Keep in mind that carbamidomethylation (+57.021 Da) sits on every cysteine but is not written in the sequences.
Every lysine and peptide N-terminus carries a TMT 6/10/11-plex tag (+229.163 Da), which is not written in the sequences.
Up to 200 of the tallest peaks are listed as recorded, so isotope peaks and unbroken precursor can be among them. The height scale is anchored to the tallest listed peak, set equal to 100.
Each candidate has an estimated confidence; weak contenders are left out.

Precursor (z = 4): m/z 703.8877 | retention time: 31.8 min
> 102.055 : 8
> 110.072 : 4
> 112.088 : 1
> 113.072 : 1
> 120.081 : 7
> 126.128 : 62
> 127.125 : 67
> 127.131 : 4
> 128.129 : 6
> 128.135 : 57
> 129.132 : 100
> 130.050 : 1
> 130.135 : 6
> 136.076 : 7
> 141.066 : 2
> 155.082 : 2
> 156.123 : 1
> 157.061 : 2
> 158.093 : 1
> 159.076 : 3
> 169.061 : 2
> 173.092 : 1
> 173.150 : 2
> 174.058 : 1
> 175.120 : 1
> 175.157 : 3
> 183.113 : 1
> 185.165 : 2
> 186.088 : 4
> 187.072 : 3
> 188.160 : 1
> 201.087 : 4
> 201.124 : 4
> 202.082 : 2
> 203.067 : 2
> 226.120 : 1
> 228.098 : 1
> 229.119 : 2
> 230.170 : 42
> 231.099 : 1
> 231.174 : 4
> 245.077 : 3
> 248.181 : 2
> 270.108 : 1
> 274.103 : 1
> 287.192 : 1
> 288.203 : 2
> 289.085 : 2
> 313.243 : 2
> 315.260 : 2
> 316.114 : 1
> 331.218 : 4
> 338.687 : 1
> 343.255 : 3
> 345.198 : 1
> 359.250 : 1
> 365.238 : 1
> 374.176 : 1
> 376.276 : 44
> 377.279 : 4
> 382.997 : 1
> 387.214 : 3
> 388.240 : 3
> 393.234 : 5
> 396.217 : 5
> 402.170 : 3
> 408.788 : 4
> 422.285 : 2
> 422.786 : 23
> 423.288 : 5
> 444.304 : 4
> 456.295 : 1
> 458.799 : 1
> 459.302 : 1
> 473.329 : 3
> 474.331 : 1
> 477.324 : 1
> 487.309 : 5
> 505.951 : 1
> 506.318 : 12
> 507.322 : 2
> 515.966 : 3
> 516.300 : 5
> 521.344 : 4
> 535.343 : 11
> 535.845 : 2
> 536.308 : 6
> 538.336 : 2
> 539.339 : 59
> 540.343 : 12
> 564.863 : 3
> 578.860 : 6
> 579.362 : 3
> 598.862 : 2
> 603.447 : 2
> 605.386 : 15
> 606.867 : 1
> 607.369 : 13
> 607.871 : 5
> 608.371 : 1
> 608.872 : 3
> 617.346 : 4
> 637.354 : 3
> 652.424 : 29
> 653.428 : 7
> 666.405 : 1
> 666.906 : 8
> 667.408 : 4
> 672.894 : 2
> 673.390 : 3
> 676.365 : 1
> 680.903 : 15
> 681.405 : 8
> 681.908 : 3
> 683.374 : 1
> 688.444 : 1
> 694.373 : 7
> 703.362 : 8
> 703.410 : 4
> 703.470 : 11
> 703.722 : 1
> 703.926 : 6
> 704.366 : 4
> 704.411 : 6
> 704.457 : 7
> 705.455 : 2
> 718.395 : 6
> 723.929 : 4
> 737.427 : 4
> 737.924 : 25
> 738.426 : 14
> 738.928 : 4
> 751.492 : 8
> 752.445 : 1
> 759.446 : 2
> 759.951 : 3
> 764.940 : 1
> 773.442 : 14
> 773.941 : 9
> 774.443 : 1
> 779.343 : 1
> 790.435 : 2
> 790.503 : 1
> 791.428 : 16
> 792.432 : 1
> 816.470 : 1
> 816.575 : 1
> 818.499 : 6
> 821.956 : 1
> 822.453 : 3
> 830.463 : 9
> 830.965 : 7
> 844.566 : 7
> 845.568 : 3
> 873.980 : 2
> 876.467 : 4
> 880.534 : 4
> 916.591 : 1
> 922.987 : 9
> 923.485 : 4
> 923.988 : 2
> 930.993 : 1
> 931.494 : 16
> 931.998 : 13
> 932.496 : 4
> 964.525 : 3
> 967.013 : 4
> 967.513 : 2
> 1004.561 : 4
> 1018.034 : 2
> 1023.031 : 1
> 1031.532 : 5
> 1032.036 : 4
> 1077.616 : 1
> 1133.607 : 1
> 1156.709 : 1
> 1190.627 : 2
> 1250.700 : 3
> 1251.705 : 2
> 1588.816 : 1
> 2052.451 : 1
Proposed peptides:
1. GTVKPQSGFNANSDAEVLYK [0.99]
Modifications: only the fixed ones
Formula: C117[13C]12H205N28[15N]3O38
Calculated monoisotopic mass: 2811.5375 Da
Precursor error: -5.6 ppm
Share of listed intensity explained: 73%
Source protein: Annexin (anxa5b, Q803A1)
Residues: 5-24
Species: Danio rerio
Peak assignments: 376.276 y1 | 539.339 y2 | 652.424 y3 | 751.492 y4 | 880.534 y5 | 287.192 b1 | 388.240 b2 | 487.309 b3 | 844.566 b4 | 422.786 b4 2+ | 535.343 b6 2+ | 1156.709 b7 | 578.860 b7 2+ | 607.369 b8 2+ | 680.903 b9 2+ | 737.924 b10 2+ | 773.442 b11 2+ | 830.463 b12 2+ | 873.980 b13 2+ | 931.494 b14 2+ | 967.013 b15 2+ | 1031.532 b16 2+ | 359.250 y1-NH3 | 598.862 b8-NH3 2+ | 821.956 b12-NH3 2+ | 922.987 b14-NH3 2+ | 816.575 a4 | 158.093 NA-CO internal | 159.076 DA-CO internal | 173.092 AE-CO internal | 183.113 TV-H2O internal | 186.088 NA internal | 187.072 DA internal | 201.087 AE internal | 201.124 TV internal | 202.082 NS internal | 203.067 SD internal | 226.120 PQ internal | 229.119 EV internal | 274.103 SDA internal | 316.114 DAE internal | 102.055 imm(E) | 120.081 imm(F) | 136.076 imm(Y) | 230.170 tag ion | 126.128 reporter | 127.125 reporter | 127.131 reporter | 128.129 reporter | 128.135 reporter | 129.132 reporter | 130.135 reporter | 231.174 tag ion isotope | 377.279 y1 isotope | 423.288 b4 2+ isotope | 535.845 b6 2+ isotope | 540.343 y2 isotope | 579.362 b7 2+ isotope | 607.871 b8 2+ isotope | 608.371 b8 2+ 2nd isotope | 653.428 y3 isotope | 681.405 b9 2+ isotope | 681.908 b9 2+ 2nd isotope | 738.426 b10 2+ isotope | 738.928 b10 2+ 2nd isotope | 773.941 b11 2+ isotope | 774.443 b11 2+ 2nd isotope | 830.965 b12 2+ isotope | 845.568 b4 isotope | 923.485 b14-NH3 2+ isotope | 923.988 b14-NH3 2+ 2nd isotope | 931.998 b14 2+ isotope | 932.496 b14 2+ 2nd isotope | 967.513 b15 2+ isotope | 1032.036 b16 2+ isotope

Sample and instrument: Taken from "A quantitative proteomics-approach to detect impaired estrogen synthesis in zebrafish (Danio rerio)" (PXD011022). Source organism: Danio rerio. Sample details: material: testis; time: 21 days exposure. Enzymatic digestion was performed using trypsin. Note that the instrument was Q Exactive.